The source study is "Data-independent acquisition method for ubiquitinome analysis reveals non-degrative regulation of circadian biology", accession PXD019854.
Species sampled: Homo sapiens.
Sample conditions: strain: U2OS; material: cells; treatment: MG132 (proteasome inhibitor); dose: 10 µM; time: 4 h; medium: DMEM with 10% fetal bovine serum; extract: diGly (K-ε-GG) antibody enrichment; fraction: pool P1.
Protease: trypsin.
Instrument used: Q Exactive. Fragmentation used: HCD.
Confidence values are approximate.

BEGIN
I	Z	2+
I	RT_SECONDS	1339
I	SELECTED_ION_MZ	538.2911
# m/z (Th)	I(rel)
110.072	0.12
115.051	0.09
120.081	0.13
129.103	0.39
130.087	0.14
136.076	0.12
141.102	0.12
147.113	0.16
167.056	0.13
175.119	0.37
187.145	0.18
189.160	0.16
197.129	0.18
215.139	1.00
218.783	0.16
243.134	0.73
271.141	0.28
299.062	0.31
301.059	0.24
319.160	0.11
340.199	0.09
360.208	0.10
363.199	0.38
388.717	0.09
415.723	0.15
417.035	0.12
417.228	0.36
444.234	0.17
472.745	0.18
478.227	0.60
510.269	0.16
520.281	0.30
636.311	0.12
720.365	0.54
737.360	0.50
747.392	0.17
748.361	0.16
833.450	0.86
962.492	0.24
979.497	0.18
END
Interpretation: LELK[+114.0429]DTSR, probability 99%
Calculated mass: 1074.5669 Da; Precursor mass error: +0.7 ppm; Share of listed intensity explained: 50%; Source protein: Anillin (ANLN, Q9NQW6); Protein positions: 631-638; Residues the ladder does not order: T6-S7
Fragment ions:
m/z 215.139: a2
m/z 833.450: y6
m/z 243.134: b2
m/z 478.227: y4
m/z 720.365: y5
m/z 363.199: y3
m/z 175.119: y1
m/z 417.228: y6^2
m/z 962.492: y7
m/z 472.745: y7-H2O^2